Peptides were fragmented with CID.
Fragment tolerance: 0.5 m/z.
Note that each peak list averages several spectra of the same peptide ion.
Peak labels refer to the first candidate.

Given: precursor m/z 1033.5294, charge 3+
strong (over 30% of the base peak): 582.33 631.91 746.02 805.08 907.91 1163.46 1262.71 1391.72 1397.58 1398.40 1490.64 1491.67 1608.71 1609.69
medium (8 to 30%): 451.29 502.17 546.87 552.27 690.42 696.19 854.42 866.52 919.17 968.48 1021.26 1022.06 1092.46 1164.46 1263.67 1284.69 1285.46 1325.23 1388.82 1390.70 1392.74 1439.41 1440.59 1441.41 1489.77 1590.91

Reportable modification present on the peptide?
Yes, specifically an iTRAQ 8-plex tag on the N-terminus and an iTRAQ 8-plex tag on K23.

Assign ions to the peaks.
- y1, 451.29
- y2, 552.27
- y4, 866.52
- y8, 1284.69
- y9, 1397.58
- y11, 1608.71
- y11++, 805.08
- y12++, 854.42
- y13++, 919.17
- y14++, 968.48
- b8, 1092.46
- b8++, 546.87
- b9, 1163.46
- b9++, 582.33
- b10, 1262.71
- b10++, 631.91
- b11, 1391.72
- b11++, 696.19
- b12, 1490.64
- b12++, 746.02
- b15++, 907.91
- b9 13C, 1164.46
- b10 13C, 1263.67
- b11 13C, 1392.74
- b12 13C, 1491.67
- y11 13C, 1609.69

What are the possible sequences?
(+304.21)-EAQDTTAAAVEVPNLSDSEWQTK(+304.21) - secure, 99%

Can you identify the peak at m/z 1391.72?
m/z: 1391.72 | Ion: b11 | Description: the first 11 residues (EAQDTTAAAVE), charge 1+